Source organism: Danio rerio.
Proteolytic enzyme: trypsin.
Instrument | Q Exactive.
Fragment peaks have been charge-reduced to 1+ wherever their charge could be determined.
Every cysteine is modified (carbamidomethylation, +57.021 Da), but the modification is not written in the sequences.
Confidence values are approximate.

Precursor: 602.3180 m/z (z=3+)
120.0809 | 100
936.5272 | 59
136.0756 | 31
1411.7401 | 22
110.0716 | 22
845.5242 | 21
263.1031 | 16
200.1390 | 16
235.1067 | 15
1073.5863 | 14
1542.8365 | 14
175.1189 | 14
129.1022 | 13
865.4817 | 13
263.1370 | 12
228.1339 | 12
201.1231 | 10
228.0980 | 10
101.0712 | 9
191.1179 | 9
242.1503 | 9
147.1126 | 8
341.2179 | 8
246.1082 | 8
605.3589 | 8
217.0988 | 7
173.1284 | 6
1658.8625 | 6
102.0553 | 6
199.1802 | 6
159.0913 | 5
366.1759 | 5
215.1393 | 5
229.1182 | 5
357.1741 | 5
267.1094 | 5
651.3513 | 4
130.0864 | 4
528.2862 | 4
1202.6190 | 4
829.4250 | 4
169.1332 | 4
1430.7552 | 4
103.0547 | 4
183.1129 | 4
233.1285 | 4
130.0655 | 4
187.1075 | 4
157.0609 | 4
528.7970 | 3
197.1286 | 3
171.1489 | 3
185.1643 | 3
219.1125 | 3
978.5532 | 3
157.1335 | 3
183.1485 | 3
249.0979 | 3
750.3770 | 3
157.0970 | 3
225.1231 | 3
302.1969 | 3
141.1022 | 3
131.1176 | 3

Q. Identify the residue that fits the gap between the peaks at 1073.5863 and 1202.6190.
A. Here the gap is 129.0327, a match for glutamate (E) with its residue mass of 129.0426.

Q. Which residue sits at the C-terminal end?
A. R, that is, arginine.

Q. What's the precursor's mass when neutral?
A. 1803.932 Da, obtained as 3 × (m/z − 1.00728).

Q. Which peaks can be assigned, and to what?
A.
mz,ion
175.1189,y1 +R
936.5272,y7
1073.5863,y8 +H
1202.6190,y9 +E
651.3513,y10(2+) +V
1542.8365,y12 +LQ
829.4250,y13(2+) +D
263.1031,b2 +FD
1411.7401,y11-H2O
750.3770,b12-H2O(2+)
235.1067,a2
200.1390,internal QV-CO
201.1231,internal DL-CO
228.1339,internal QV
229.1182,internal DL
242.1503,internal LQ
249.0979,internal EH-H2O
267.1094,internal EH
341.2179,internal LQV
357.1741,internal DLQ
366.1759,internal VEH
101.0712,imm Q
102.0553,imm E
110.0716,imm H
120.0809,imm F
136.0756,imm Y

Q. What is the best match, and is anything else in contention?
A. FDLQVEHPYQFLLR (99%)